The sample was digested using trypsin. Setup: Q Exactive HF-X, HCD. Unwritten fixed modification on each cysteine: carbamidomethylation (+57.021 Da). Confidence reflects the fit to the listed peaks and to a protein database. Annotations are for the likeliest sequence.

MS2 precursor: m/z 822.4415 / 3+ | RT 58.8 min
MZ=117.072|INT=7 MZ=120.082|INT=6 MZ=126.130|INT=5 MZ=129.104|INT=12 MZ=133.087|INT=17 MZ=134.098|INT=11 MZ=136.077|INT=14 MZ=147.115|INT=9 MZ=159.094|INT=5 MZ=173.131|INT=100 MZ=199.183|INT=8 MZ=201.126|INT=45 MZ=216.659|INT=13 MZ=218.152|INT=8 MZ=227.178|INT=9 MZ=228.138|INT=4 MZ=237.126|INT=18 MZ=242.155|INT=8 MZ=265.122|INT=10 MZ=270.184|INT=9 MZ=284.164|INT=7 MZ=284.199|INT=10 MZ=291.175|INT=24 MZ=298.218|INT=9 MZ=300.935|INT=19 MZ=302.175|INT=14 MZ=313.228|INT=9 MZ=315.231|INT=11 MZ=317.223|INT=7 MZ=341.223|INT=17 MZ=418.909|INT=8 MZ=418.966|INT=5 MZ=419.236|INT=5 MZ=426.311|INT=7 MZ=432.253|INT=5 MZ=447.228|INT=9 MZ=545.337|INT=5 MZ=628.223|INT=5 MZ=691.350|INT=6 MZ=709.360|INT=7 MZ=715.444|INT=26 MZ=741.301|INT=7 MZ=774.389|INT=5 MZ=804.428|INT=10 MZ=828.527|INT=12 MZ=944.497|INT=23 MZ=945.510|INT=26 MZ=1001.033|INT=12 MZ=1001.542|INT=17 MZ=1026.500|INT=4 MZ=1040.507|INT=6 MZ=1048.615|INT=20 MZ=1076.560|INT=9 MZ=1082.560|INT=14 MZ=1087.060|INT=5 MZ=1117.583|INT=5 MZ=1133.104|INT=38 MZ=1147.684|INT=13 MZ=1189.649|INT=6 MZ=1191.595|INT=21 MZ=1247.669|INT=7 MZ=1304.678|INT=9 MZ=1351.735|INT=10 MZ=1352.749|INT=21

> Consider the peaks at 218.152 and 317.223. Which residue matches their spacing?
Gap 99.071: valine (V), residue mass 99.068.

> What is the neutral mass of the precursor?
Neutral mass = 3 × (m/z − 1.00728) = 2464.303 Da.

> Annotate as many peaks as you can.
147.12 y1; 218.15 y2; 317.22 y3; 432.25 y4; 545.34 y5; 715.44 y7; 828.53 y8; 1048.62 y10; 1147.68 y11; 944.50 y17^2; 1001.03 y18^2; 1082.56 y19^2; 1133.10 y20^2; 201.13 b2; 302.18 b3; 709.36 b12^2; 129.10 y1-H2O; 284.16 b3-H2O; 447.23 b4-H2O; 173.13 a2; 199.18 internal LL-CO; 227.18 internal LL; 237.13 internal TY-CO; 242.16 internal QI; 265.12 internal TY; 284.20 internal IGL; 136.08 imm Y; 1001.54 y18^2 isotope

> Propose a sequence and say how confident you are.
TVTYISCDHQIVGYIGLLDVAK (prob. 0.99)
Probably mixed in: VGIAIDMPLTMEVQK/2 at m/z 822.95, with 270.18 b3; 341.22 b4; 1076.56 y9; 1191.60 y10; 1304.68 y11